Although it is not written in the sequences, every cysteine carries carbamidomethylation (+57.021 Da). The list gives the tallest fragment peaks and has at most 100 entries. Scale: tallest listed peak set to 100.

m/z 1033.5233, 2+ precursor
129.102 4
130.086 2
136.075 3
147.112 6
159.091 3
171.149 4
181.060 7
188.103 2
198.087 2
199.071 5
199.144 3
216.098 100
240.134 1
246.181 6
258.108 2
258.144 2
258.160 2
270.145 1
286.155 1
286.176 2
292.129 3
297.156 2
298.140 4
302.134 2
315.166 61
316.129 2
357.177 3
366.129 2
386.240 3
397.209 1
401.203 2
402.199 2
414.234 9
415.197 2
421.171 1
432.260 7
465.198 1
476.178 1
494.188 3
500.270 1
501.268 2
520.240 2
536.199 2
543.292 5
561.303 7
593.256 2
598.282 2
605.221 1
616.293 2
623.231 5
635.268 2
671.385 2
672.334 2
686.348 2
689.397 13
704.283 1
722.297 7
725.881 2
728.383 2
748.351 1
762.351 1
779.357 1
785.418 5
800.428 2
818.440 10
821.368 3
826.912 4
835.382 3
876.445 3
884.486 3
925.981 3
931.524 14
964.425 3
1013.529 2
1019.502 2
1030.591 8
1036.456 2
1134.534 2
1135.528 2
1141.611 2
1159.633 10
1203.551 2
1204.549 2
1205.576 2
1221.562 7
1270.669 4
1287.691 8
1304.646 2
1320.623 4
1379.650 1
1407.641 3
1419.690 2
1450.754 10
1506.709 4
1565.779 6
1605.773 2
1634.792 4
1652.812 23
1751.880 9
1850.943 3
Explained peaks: 147.112: y1 +K, 246.181: y2 +V, 432.260: y3 +W, 561.303: y4 +E, 689.397: y5 +K, 818.440: y6 +E, 931.524: y7 +L, 1030.591: y8 +V, 1159.633: y9 +E, 1287.691: y10 +Q, 1450.754: y11 +Y, 725.881: y11 2+, 1565.779: y12 +D, 1652.812: y13 +S, 826.912: y13 2+, 1751.880: y14 +V, 876.445: y14 2+, 1850.943: y15 +V, 925.981: y15 2+, 216.098: b2 +SQ, 315.166: b3 +V, 414.234: b4 +V, 501.268: b5 +S, 616.293: b6 +D, 779.357: b7 +Y, 1036.456: b9 +QE, 1135.528: b10 +V, 1634.792: b14, 129.102: y1-H2O, 130.086: y1-NH3, 543.292: y4-H2O, 671.385: y5-H2O, 800.428: y6-H2O, 1270.669: y10-NH3, 198.087: b2-H2O, 199.071: b2-NH3, 297.156: b3-H2O, 298.140: b3-NH3, 397.209: b4-NH3, 598.282: b6-H2O, 188.103: a2, 386.240: a4, 171.149: int. VV-CO, 199.144: int. VV, 240.134: int. EK-H2O, 258.108: int. QE, 258.144: int. EK, 258.160: int. WV-CO, 286.155: int. WV, 286.176: int. VVS, 292.129: int. YQ, 302.134: int. VSD, 316.129: int. EW, 357.177: int. QEV, 366.129: int. SDY, 401.203: int. VVSD, 415.197: int. EWV, 421.171: int. YQE, 465.198: int. VSDY, 494.188: int. SDYQ, 500.270: int. LEKE, 520.240: int. YQEV, 536.199: int. DYQE, 136.075: imm(Y), 159.091: imm(W)
Peptide call: SQVVSDYQEVLEKEWVK, probability 99%
Error: -2.3 ppm; Intensity explained: 82%; Bonds covered: 15 of 16; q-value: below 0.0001; Residues the ladder does not order: S1-Q2

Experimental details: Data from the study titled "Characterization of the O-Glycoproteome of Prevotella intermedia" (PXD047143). Source organism: Prevotella intermedia ATCC 25611 = DSM 20706. Proteolysis was carried out with trypsin. Instrument: Orbitrap Fusion Lumos.